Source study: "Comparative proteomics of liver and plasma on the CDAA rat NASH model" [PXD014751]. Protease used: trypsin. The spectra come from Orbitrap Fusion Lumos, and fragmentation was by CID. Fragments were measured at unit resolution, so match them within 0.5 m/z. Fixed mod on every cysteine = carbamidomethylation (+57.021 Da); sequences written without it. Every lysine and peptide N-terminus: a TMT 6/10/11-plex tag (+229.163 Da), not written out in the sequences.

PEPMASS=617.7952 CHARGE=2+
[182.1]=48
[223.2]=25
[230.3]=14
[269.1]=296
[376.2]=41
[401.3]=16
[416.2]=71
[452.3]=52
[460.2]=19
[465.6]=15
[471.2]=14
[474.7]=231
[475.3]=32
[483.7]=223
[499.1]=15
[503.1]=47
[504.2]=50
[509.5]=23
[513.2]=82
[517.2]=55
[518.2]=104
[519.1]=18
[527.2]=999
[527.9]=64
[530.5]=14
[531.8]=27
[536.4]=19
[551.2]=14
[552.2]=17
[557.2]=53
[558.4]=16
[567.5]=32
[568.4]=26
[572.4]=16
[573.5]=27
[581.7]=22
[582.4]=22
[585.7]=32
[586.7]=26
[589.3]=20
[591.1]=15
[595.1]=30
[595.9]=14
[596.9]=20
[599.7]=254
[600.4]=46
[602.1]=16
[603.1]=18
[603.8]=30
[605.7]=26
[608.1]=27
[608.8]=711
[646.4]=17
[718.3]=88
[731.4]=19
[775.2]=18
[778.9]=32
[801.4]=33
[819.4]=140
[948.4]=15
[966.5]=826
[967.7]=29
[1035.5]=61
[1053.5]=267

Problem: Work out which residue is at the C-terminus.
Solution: Tyrosine, Y.

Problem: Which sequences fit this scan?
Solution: VMEETFSY
Confidence in the match: near certain
Alternatives: -

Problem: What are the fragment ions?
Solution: y1 (182.1), y2 (269.1), y3 (416.2), y4 (517.2), b4 (718.3), b5 (819.4), b6 (966.5), b7 (1053.5), b5-H2O (801.4), b7-H2O (1035.5), precursor-H2O(2+) (608.8)